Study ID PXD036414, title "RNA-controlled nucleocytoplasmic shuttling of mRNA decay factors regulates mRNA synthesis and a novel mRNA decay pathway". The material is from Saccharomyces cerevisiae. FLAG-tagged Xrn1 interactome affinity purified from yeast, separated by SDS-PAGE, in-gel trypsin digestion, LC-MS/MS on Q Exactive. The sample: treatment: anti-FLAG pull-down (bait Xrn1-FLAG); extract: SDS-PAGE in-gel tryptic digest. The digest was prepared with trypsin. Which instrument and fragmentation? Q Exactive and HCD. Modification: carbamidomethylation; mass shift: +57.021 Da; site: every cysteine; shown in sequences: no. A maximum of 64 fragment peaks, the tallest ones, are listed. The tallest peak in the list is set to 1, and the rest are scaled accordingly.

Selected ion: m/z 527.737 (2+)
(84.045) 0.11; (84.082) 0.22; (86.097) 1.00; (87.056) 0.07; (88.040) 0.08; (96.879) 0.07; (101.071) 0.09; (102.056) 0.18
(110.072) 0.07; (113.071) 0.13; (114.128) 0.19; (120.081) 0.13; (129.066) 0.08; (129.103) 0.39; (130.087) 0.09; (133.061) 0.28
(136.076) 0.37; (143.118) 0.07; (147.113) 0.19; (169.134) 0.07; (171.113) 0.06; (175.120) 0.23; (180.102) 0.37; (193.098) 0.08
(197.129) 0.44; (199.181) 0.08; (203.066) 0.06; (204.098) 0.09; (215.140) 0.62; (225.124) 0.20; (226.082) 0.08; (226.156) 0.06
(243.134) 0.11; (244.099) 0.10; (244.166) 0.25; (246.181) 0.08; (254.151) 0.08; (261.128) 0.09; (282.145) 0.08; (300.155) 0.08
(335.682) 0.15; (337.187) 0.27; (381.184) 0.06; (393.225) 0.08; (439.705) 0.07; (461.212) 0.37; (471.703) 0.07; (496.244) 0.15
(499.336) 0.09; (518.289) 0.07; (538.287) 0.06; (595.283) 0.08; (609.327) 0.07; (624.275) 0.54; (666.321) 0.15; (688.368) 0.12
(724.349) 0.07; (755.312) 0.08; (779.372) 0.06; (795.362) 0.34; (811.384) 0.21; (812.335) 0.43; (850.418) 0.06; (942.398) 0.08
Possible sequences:
1. ELGMYGNDR (99%)
Elemental formula: C43H67N13O16S; Bonds covered: 5 of 8; From protein: Serine/arginine (SR)-type shuttling mRNA binding protein GBP2 (GBP2, P25555); Organism: Saccharomyces cerevisiae; Neutral mass: 1053.459 Da
Labelled peaks: 84.045 = immonium E-H2O | 86.097 = immonium L/I | 87.056 = immonium N | 88.040 = immonium D | 102.056 = a1 | 136.076 = immonium Y | 175.120 = y1 | 215.140 = a2 | 225.124 = b2-H2O | 243.134 = b2 | 282.145 = b3-H2O | 300.155 = b3 | 461.212 = y4 | 624.275 = y5 | 755.312 = y6 | 812.335 = y7
Probably co-isolated: EISDAYEVK, charge 2, m/z 527.26; its peaks: 147.113 = y1 | 246.181 = y2 | 538.287 = y4 | 609.327 = y5 | 724.349 = y6 | 811.384 = y7